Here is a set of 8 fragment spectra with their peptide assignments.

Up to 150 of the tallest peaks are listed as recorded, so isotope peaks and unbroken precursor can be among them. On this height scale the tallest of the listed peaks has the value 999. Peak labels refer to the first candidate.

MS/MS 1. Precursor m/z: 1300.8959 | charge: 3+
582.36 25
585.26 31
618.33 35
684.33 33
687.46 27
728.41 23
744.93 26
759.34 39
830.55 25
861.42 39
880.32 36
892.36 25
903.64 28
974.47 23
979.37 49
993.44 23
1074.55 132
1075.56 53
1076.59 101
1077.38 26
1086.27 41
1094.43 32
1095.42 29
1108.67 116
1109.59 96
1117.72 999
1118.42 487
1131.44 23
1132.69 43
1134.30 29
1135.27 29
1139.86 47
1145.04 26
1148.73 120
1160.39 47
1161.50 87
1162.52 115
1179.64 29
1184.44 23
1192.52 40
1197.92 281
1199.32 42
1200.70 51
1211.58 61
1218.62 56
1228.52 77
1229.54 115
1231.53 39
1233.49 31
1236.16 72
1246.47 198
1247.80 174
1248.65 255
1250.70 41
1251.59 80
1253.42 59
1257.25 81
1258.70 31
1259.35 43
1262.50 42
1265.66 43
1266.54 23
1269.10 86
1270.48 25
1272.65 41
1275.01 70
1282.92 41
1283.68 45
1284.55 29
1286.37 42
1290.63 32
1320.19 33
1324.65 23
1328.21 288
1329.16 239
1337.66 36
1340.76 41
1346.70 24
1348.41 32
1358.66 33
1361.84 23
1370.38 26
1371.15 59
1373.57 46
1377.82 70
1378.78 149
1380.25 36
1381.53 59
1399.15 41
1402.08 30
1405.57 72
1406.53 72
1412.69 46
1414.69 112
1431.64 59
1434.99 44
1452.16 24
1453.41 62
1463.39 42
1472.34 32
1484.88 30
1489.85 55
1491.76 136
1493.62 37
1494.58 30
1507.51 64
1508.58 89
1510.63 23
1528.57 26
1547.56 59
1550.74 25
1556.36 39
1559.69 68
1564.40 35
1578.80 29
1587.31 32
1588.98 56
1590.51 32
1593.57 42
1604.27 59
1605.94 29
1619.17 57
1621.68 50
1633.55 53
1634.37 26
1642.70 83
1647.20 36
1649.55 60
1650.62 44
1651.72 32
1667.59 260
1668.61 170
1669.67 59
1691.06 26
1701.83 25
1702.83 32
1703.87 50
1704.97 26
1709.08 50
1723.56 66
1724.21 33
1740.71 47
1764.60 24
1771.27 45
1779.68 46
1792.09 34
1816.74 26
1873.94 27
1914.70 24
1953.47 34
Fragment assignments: 1074.55 [y9] | 1075.56 [y9 iso1] | 1108.67 [y18-H2O 2+] | 1117.72 [y18 2+] | 1161.50 [y10] | 1197.92 [y19 2+] | 1229.54 [b11-NH3] | 1246.47 [b11] | 1247.80 [y20 2+] | 1290.63 [y11] | 1328.21 [y21 2+] | 1406.53 [b12] | 1507.51 [b13] | 1667.59 [b14] | 1668.61 [b14 iso1]
Proposed peptides:
#1 IDDIYGDQNLVC[Carbamidomethyl]TC[Carbamidomethyl]PPM[Oxidation]EM[Oxidation]YYESPFVDELAQR | 0.90
Observed mass: 3899.666 Da

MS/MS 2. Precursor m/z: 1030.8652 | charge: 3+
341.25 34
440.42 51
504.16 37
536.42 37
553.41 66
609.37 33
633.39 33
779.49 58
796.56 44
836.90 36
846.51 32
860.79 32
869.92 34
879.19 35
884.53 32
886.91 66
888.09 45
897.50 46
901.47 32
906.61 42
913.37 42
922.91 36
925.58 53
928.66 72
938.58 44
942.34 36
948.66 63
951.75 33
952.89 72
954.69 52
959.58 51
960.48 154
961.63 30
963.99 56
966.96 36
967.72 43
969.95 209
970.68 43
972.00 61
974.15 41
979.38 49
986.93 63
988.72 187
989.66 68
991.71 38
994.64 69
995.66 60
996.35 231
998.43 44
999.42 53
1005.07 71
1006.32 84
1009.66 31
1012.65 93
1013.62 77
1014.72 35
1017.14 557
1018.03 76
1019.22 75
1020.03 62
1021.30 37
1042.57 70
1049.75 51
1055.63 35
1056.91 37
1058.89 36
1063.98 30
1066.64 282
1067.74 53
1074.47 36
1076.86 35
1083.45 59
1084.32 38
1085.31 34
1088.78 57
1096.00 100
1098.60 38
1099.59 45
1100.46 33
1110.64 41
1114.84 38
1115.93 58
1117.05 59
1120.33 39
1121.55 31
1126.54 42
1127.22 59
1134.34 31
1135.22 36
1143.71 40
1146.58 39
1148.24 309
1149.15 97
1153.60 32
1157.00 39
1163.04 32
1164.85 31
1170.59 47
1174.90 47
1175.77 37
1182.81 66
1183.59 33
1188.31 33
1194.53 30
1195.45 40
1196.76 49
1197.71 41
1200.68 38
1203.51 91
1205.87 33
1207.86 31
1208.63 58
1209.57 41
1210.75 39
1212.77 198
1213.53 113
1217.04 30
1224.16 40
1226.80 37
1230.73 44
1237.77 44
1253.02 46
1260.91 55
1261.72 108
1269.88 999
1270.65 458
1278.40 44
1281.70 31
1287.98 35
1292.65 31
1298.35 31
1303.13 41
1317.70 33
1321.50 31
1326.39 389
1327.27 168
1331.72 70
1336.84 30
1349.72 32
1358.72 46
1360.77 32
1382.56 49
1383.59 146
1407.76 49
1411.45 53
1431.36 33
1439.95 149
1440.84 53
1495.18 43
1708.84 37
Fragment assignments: 440.42 [b4] | 553.41 [b5] | 609.37 [y5] | 796.56 [b7] | 959.58 [b8] | 960.48 [y16 2+ or y25 3+] | 988.72 [y17 2+] | 1017.14 [y18 2+] | 1066.64 [y19 2+] | 1148.24 [y20 2+] | 1203.51 [y21-H2O 2+] | 1212.77 [y21 2+] | 1269.88 [y22 2+] | 1326.39 [y23 2+] | 1439.95 [y25 2+]
Proposed peptides:
#1 LVNLINEYVGGFVENINHDNLNYSVLK | 0.90
Observed mass: 3089.574 Da

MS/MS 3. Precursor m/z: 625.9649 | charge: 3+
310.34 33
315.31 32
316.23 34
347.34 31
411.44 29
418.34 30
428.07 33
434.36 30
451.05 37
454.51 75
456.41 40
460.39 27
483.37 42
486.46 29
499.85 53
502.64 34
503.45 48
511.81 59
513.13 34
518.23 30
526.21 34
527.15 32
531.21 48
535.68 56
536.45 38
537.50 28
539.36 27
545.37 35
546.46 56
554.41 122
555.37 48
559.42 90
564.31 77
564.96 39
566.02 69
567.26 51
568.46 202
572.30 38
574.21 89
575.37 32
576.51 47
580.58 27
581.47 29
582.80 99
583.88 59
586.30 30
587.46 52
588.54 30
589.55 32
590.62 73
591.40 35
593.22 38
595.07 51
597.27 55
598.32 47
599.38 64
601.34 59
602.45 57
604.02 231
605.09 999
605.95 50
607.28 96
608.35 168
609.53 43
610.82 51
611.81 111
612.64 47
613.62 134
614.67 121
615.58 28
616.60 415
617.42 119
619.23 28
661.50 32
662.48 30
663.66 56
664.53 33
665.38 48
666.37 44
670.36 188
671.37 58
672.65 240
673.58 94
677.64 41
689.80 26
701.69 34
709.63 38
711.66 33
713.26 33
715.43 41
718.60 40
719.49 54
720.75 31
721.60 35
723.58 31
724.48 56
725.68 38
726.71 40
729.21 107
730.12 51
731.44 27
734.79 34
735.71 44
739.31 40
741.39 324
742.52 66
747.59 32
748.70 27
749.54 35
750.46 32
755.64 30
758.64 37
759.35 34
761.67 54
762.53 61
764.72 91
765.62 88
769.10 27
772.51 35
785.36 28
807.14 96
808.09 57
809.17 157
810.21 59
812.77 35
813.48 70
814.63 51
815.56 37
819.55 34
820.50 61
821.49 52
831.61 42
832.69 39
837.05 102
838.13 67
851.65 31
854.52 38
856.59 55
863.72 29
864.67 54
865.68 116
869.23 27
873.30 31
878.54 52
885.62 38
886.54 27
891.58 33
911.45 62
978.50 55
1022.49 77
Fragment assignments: 559.42 [b11-H2O 2+] | 568.46 [b11 2+] | 604.02 [b12 2+] | 670.36 [y5] | 671.37 [y5 iso1] | 715.43 [b7] | 741.39 [y6 or b14 2+] | 865.68 [b16 2+ or y16-H2O 2+] | 911.45 [y8] | 1022.49 [b10]
Proposed peptides:
#1 KAEGELSYSGIADC[Carbamidomethyl]FTK | 0.99
Observed mass: 1874.873 Da

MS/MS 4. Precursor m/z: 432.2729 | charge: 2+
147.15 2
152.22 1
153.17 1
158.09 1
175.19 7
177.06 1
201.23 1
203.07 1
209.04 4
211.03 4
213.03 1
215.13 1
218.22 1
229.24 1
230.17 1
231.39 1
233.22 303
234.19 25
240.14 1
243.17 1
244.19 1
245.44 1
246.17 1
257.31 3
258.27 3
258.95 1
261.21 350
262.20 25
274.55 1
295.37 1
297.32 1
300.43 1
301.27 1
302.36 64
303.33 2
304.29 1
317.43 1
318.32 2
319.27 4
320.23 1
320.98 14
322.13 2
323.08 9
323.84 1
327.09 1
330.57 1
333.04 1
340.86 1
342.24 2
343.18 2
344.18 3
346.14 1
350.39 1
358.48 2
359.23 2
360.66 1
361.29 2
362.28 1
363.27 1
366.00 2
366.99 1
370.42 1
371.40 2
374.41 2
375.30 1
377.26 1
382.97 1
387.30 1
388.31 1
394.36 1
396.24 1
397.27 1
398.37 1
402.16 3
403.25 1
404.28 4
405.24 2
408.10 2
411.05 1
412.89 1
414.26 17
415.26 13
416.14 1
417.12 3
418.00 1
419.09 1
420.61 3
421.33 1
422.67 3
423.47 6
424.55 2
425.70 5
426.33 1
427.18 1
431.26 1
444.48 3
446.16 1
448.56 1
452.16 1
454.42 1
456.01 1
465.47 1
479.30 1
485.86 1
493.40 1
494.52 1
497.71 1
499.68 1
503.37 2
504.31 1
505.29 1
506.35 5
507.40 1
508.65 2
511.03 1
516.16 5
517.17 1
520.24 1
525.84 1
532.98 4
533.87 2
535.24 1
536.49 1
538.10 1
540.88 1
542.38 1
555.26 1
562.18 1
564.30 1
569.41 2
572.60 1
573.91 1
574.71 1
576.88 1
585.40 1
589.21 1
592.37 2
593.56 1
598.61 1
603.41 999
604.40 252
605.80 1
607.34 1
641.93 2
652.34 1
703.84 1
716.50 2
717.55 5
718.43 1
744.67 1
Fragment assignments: 233.22 [a2] | 261.21 [b2] | 302.36 [y5 2+] | 603.41 [y5] | 604.40 [b5]
Proposed peptides:
#1 FLPFVLK | 0.90
Observed mass: 862.531 Da

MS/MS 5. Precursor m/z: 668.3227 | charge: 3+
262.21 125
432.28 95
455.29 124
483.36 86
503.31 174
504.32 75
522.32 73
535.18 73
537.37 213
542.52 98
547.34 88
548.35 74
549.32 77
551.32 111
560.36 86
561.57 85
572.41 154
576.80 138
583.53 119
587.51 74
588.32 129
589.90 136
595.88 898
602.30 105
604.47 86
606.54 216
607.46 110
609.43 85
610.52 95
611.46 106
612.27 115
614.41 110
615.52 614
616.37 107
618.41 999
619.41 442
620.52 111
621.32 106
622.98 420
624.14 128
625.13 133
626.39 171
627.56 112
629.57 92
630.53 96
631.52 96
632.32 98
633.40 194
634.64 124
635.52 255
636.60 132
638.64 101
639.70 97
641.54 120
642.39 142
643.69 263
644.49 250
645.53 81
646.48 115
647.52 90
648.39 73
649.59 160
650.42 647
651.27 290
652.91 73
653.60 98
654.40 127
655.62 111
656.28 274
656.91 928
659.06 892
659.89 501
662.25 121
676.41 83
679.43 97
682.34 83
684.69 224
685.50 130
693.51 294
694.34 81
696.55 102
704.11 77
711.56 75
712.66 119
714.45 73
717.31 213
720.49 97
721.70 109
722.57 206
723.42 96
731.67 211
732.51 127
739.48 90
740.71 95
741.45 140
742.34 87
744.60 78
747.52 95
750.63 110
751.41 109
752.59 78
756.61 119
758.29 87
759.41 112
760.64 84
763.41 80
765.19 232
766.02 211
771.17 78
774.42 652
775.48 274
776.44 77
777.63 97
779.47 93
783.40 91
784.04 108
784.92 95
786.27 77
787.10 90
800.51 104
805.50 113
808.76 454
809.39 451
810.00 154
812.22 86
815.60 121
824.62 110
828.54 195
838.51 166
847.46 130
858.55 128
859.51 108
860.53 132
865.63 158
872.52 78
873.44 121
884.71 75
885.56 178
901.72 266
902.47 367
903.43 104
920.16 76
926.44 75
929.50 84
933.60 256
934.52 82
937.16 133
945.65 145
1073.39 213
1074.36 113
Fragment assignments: 432.28 [y4] | 483.36 [b4] | 503.31 [y5] | 504.32 [y5 iso1] | 551.32 [b9 2+] | 612.27 [b5] | 615.52 [b10 2+] | 618.41 [y6] | 619.41 [y6 iso1] | 693.51 [b12 2+] | 696.55 [y13 2+] | 717.31 [y7] | 741.45 [b6] | 742.34 [b6 iso1] | 774.42 [y8] | 775.48 [y8 iso1] | 786.27 [b14 2+] | 872.52 [b7] | 902.47 [y9] | 903.43 [y9 iso1]
Proposed peptides:
#1 KILQEEMDNQGVDADAAR | 0.90
Observed mass: 2001.946 Da

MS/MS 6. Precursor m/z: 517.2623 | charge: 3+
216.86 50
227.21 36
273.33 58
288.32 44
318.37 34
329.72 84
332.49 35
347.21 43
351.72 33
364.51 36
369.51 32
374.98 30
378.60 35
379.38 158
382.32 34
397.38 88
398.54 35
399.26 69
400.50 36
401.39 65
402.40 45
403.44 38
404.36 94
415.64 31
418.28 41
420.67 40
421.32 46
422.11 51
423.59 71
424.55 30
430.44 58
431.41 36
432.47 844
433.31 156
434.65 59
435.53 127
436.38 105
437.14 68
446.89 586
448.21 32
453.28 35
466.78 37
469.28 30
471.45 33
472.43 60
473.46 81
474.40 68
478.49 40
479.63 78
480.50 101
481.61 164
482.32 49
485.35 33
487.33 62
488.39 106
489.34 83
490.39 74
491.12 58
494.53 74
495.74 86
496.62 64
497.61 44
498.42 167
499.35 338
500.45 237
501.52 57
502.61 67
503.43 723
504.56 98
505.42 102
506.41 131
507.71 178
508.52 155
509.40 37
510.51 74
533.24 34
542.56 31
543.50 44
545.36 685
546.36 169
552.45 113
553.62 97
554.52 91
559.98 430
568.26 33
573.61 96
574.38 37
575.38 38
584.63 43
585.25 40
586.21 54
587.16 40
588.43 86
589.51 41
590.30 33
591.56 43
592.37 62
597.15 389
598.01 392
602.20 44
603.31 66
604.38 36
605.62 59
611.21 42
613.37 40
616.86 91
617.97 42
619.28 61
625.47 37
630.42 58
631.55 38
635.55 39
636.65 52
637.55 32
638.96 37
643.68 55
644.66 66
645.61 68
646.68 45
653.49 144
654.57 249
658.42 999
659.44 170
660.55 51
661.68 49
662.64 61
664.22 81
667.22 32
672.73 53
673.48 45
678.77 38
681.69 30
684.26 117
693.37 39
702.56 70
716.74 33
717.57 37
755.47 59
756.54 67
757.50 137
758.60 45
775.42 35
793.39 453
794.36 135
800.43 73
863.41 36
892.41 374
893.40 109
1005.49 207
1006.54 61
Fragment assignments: 329.72 [y6 2+] | 379.38 [y7 2+] | 397.38 [b7 2+] | 446.89 [b8 2+] | 503.43 [b9 2+] | 545.36 [y5] | 546.36 [y5 iso1] | 552.45 [y10 2+] | 559.98 [b10 2+] | 616.86 [y11 2+] | 658.42 [y6] | 659.44 [y6 iso1] | 664.22 [b6] | 757.50 [y7] | 758.60 [y7 iso1] | 793.39 [b7] | 794.36 [b7 iso1] | 892.41 [b8] | 893.40 [b8 iso1] | 1005.49 [b9] | 1006.54 [b9 iso1]
Proposed peptides:
#1 FGLEGC[Carbamidomethyl]EVLIPGMK | 0.99
Observed mass: 1548.765 Da

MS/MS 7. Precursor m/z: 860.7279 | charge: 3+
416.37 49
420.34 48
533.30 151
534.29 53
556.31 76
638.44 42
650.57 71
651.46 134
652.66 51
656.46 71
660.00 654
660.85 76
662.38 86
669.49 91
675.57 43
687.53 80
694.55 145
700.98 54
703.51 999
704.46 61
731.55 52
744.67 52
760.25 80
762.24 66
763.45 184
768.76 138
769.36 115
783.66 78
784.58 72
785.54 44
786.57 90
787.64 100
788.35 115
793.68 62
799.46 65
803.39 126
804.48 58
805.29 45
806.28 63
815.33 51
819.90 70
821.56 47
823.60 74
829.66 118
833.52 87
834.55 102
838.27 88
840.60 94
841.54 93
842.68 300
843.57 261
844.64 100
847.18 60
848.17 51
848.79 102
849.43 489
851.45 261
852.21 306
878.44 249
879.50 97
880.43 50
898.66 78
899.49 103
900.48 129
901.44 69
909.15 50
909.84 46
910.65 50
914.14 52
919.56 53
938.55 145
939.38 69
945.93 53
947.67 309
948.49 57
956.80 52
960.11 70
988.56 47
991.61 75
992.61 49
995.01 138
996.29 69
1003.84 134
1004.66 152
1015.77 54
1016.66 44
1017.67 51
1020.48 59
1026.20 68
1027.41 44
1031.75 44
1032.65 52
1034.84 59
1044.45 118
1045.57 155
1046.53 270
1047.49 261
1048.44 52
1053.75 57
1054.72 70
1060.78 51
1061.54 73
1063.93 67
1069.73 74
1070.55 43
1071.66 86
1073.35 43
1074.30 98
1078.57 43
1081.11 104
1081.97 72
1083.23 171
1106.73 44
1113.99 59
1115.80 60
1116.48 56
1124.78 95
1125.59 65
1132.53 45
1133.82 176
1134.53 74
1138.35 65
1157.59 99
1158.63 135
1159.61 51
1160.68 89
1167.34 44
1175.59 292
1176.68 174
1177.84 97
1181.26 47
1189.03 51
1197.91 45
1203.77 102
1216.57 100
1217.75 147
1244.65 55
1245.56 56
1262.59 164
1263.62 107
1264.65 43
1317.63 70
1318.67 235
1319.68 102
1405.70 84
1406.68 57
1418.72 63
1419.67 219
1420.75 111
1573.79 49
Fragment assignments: 533.30 [y4] | 534.29 [y4 iso1] | 556.31 [b6-H2O] | 660.00 [y11 2+] | 662.38 [y5] | 687.53 [b7] | 703.51 [y12 2+] | 763.45 [y6] | 768.76 [y13 2+] | 786.57 [b15-H2O 2+] | 852.21 [b16 2+] | 878.44 [y7] | 879.50 [y7 iso1] | 900.48 [b17-H2O 2+] | 938.55 [y16-H2O 2+] | 947.67 [y16 2+] | 991.61 [y8] | 992.61 [y8 iso1] | 1003.84 [y17 2+] | 1044.45 [b10] | 1081.11 [b20 2+] | 1083.23 [y19 2+] | 1133.82 [y20 2+] | 1157.59 [b11-H2O] | 1175.59 [b11] | 1176.68 [b11 iso1] | 1203.77 [b22 2+] | 1244.65 [b12-H2O] | 1262.59 [b12] | 1263.62 [b12 iso1] | 1318.67 [y11] | 1319.68 [y11 iso1] | 1405.70 [y12] | 1406.68 [y12 iso1]
Proposed peptides:
#1 NSITGTLGNWMSPDDLDTELNMR | 0.99
Observed mass: 2579.162 Da

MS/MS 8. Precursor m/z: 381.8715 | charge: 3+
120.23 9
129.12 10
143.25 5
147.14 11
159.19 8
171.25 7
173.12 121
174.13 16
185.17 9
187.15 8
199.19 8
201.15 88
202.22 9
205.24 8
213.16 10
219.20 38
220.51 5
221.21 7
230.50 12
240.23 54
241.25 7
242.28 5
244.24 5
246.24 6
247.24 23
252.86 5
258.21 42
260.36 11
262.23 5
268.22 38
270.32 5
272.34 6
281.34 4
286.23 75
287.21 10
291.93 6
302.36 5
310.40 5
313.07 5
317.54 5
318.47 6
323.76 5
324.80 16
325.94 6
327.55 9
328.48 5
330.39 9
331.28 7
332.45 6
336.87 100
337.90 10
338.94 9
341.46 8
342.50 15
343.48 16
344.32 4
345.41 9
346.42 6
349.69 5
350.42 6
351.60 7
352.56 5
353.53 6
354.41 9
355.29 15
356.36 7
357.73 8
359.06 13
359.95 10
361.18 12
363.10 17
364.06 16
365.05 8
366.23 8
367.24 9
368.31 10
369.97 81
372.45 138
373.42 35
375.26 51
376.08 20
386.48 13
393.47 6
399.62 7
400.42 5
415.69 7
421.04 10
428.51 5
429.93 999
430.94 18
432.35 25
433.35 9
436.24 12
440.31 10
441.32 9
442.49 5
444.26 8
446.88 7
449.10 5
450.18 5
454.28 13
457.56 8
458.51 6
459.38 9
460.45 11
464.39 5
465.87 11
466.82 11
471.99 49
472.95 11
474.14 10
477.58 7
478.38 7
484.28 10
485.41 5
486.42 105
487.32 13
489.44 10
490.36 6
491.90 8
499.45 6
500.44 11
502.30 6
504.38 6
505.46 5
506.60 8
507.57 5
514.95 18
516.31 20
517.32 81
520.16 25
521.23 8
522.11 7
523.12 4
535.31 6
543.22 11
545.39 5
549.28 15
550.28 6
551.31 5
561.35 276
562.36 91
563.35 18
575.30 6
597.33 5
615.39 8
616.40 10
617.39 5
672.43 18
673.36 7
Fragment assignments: 173.12 [b2] | 268.22 [b3-H2O] | 286.23 [b3] | 336.87 [y7 2+] | 429.93 [y9 2+] | 486.42 [y10 2+]
Proposed peptides:
#1 DGISVPDGAGKK | 0.99
Observed mass: 1142.593 Da

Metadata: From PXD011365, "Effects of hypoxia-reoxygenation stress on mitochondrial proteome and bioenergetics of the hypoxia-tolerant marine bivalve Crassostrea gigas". The origin of the sample is Magallana gigas. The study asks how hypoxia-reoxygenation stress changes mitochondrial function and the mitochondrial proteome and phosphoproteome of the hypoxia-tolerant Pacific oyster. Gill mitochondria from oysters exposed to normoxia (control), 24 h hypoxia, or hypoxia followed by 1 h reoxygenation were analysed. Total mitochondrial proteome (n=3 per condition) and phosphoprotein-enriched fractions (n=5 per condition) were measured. Cleavage enzyme: trypsin. Fragment masses are of low resolution, good to about 0.5 m/z.